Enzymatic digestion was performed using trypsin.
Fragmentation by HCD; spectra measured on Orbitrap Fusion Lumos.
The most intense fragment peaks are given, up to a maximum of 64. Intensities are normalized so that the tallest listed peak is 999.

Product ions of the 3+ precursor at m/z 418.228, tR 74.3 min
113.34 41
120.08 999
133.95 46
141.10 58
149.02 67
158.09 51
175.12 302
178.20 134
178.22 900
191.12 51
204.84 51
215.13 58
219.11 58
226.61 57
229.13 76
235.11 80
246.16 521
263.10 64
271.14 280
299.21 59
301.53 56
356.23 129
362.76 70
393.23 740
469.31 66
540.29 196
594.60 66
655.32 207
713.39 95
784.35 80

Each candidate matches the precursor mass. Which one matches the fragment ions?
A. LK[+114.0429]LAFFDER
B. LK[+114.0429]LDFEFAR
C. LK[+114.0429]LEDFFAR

Candidate C. Totals of matched b and y ions: 4 for A, 6 for B and 9 for C.

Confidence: confident, 99%
Peak annotations:
imm F 120.08
y1-NH3 158.09
y1 175.12
internal-FA-CO 191.12
internal-FA 219.11
y2-NH3 229.13
internal-DF-CO 235.11
y2 246.16
internal-DF 263.10
b2 356.23
y3 393.23
b3 469.31
y4 540.29
y5 655.32
b5 713.39
y6 784.35